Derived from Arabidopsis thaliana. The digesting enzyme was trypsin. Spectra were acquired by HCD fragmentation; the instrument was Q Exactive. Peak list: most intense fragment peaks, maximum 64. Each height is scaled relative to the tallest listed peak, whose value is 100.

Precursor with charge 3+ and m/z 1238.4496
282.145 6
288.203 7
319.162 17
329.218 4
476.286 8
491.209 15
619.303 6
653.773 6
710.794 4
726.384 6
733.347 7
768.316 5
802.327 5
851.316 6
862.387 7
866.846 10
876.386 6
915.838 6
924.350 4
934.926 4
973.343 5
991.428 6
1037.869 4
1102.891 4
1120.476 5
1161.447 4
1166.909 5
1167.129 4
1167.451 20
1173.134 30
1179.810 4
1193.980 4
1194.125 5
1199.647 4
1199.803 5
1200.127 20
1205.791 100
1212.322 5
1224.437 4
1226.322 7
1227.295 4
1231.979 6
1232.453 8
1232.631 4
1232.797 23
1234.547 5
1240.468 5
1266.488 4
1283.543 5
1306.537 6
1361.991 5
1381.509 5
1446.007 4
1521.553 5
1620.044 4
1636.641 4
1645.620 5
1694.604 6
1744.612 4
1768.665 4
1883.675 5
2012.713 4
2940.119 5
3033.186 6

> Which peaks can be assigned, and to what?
[(319.162, "y3+ +GDK"), (491.209, "y5+ +GD"), (619.303, "y6+ +K"), (733.347, "y7+ +N"), (862.387, "y8+ +E"), (991.428, "y9+ +E"), (1120.476, "y10+ +E"), (1306.537, "y12+ +GE"), (653.773, "y12++"), (710.794, "y13++ +N"), (851.316, "y15++ +S[Phospho]N"), (915.838, "y16++ +E"), (973.343, "y17++ +D"), (1037.869, "y18++ +E"), (1166.909, "y20++ +EE"), (1224.437, "y21++ +D"), (329.218, "b3+ +KVT"), (476.286, "b4+ +F"), (726.384, "b6+ +SY"), (1266.488, "b10+"), (1381.509, "b11+ +D"), (1883.675, "b15+"), (2012.713, "b16+ +E"), (802.327, "y15-H3PO4++"), (866.846, "y16-H3PO4++"), (1361.991, "y24-H3PO4++"), (1694.604, "y29-H3PO4++"), (1283.543, "b11-H3PO4+"), (1205.791, "precursor-H3PO4+++"), (1232.453, "precursor-H2O+++"), (1232.797, "precursor-H2O+++ M+1")]

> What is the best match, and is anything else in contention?
KVTFSYS[Phospho]EDEDEEEDES[Phospho]NNGEEEENKGDGDK [90%]; KVTFS[Phospho]YSEDEDEEEDES[Phospho]NNGEEEENKGDGDK [10%]
These differ only in where the modification sits.

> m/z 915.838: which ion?
That peak, m/z 915.838, is y16++: the last 16 residues (ESNNGEEEENKGDGDK), charge 2+.

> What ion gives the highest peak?
The peak at m/z 1205.791 belongs to precursor-H3PO4+++, i.e. the whole peptide after loss of phosphoric acid.

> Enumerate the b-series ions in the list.
b3, b4, b6, b10, b11, b15 and b16.